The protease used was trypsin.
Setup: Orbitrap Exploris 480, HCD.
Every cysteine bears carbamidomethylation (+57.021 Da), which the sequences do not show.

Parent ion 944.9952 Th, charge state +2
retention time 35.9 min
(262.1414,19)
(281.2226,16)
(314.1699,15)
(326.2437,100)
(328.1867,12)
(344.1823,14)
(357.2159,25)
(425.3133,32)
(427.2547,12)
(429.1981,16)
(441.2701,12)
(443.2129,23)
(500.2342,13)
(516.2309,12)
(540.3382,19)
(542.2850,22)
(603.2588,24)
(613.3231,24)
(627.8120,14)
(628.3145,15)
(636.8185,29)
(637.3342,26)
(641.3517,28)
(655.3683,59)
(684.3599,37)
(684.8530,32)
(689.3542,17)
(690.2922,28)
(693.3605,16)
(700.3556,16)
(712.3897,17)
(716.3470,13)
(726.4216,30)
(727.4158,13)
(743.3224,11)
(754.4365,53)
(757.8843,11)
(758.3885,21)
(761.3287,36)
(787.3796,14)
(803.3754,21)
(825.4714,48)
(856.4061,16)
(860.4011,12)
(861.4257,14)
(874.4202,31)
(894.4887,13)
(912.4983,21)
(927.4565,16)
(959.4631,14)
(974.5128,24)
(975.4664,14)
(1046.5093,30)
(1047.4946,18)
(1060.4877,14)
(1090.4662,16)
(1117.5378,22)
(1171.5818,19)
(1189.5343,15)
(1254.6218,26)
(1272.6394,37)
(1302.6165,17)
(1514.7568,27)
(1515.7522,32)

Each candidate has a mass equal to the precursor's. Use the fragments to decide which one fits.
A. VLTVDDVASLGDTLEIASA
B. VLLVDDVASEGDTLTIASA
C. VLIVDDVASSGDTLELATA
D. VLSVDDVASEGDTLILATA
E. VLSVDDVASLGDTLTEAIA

Candidate C. The matched b and y ions number 0 for A, 7 for B, 11 for C, 2 for D and 2 for E.

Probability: 0.99
Peaks accounted for: y3 at 262.1414 | internal ELA at 314.1699 | b3 at 326.2437 | internal IVD at 328.1867 | internal TLE at 344.1823 | y4-H2O at 357.2159 | b4 at 425.3133 | internal LELA at 427.2547 | internal VDDV at 429.1981 | internal LIVD at 441.2701 | internal IVDD at 443.2129 | b5 at 540.3382 | b6 at 655.3683 | b7 at 754.4365 | b8 at 825.4714 | b9-H2O at 894.4887 | b9 at 912.4983 | y10-H2O at 959.4631 | y11-H2O at 1046.5093 | y12-H2O at 1117.5378 | b12 at 1171.5818 | b13-H2O at 1254.6218 | b13 at 1272.6394 | b15 at 1514.7568 | b15 iso1 at 1515.7522